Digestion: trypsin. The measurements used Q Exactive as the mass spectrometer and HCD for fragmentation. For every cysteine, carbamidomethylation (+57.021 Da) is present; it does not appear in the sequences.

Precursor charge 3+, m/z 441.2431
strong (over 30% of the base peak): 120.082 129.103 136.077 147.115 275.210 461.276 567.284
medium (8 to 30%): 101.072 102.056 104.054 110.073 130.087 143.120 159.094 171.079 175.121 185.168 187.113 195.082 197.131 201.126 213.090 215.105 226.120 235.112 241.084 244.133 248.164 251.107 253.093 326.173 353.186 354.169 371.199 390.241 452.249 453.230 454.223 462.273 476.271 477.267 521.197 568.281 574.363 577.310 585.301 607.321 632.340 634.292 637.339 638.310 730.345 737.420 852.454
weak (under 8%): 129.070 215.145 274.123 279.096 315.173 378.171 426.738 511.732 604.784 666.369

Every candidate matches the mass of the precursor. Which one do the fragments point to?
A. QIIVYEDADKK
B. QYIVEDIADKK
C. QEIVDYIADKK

(C)
b and y ions that find a matching peak: 4 for A, 5 for B and 8 for C.

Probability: 99%
Ions assigned: imm(Y) at 136.077 | y1-18 at 129.103 | y4 at 461.276 | y2 at 275.210 | b5-18 at 567.284 | y1 at 147.115 | y5 at 574.363 | y3-17^2 at 187.113 | y7 at 852.454 | y6 at 737.420 | imm(E) at 102.056 | y1-17 at 130.087 | b6-18 at 730.345 | VD internal at 215.105 | a1 at 101.072 | b3-17 at 354.169 | y3 at 390.241 | b3 at 371.199 | b4-18 at 452.249 | DK internal at 244.133 | b5 at 585.301 | y8^2 at 476.271 | b3-18 at 353.186 | b2-17 at 241.084 | y7^2 at 426.738 | VDY internal at 378.171 | ADK internal at 315.173